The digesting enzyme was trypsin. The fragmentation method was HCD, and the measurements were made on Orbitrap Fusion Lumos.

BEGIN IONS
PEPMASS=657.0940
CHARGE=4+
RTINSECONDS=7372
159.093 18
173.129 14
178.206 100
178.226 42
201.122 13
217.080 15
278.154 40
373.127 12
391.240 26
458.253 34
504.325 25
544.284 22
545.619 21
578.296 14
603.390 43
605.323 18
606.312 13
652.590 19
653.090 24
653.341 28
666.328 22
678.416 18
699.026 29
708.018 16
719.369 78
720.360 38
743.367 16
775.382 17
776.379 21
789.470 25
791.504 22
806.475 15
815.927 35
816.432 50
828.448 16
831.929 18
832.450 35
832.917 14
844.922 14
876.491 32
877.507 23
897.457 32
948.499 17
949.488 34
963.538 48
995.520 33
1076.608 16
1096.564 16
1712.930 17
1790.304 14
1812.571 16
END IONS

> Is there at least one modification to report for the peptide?
Yes; carbamidomethylation on C10.

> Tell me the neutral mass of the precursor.
2624.347 Da. Working: subtract the proton mass 1.00728 from the m/z, then multiply by 4.

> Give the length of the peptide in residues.
Length: 21 residues.

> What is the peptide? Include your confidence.
RLGMFNIYHC(+57.02)EKLSSWVLLMK
Chance of being right: 0.99

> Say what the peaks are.
159.09,imm W
173.13,internal-LS-CO
201.12,internal-LS
278.15,y2
391.24,y3
458.25,b4
504.33,y4
544.28,y13(3+)
603.39,y5
605.32,b5
652.59,precursor-H2O(4+)
708.02,b17(3+)
719.37,b6
775.38,b12(2+)
789.47,y6
815.93,y13(2+)
816.43,y13(2+) isotope
831.93,b13(2+)
832.45,b7
876.49,y7
897.46,y14(2+)
963.54,y8
995.52,b8
1076.61,y9

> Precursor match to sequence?
We calculate m/z 657.0930, so the error is +1.5 ppm.

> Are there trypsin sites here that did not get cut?
Missed after R1 and K12; count 2.

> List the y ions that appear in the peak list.
y2, y3, y4, y5, y6, y7, y8, y9, y13 and y14.